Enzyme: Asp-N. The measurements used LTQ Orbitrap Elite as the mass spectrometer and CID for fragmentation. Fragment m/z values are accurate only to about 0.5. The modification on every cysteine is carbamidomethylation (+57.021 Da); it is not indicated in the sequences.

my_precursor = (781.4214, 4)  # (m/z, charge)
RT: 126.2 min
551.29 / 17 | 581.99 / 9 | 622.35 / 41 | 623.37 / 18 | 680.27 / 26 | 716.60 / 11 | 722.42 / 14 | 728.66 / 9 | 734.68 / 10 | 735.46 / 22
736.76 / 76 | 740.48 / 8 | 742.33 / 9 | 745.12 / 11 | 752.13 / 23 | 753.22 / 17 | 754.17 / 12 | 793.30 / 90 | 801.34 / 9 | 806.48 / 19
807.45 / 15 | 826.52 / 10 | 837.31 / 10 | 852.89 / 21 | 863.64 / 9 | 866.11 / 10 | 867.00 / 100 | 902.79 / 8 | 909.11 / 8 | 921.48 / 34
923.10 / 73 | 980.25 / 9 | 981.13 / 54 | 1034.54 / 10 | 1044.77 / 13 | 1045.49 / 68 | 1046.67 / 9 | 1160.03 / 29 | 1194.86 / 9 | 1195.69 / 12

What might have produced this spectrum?
DVFRMARENAPAIIFIDEIDAIATKRF
Assignment confidence: 90%

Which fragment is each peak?
y(4)+ at 551.29, y(5)+ at 622.35, y(5)+ isotope at 623.37, y(6)+ at 735.46, b(13)++ at 736.76, b(14)++ at 793.30, y(7)+ at 806.48, y(14)++ at 826.52, y(8)+ at 921.48, b(16)++ at 923.10, y(9)+ at 1034.54, b(18)++ at 1045.49, b(21)++ at 1194.86

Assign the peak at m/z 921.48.
At m/z 921.48: y(8)+, corresponding to the last 8 residues (DAIATKRF), charge 1+.

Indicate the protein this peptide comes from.
26S proteasome regulatory subunit 6B homolog (rpt3, O74894), residues 218 to 244.

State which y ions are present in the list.
y4, y5, y6, y7, y8, y9 and y14.

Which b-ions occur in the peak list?
b13, b14, b16, b18 and b21.